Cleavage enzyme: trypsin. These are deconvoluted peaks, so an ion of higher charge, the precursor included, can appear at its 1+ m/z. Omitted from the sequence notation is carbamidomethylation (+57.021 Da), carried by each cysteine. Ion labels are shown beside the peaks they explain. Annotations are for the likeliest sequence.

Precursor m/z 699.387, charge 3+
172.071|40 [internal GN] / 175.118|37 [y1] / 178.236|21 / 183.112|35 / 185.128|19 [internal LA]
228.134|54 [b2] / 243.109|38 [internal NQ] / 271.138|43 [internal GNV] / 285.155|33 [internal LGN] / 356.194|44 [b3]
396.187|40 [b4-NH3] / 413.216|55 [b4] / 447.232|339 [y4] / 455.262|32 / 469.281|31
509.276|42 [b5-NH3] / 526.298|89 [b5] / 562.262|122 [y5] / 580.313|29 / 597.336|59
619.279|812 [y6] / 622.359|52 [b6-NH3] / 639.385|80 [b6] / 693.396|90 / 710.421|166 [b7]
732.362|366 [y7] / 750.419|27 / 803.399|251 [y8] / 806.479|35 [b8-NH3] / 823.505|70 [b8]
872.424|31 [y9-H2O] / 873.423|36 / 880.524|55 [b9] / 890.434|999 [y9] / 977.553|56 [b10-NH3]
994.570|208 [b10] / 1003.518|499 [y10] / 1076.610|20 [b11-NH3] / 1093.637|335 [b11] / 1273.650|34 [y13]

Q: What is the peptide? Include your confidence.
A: INQGLLALGNVISALGDGTNR (0.98)

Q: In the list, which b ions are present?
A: b2, b3, b4, b5, b6, b7, b8, b9, b10 and b11.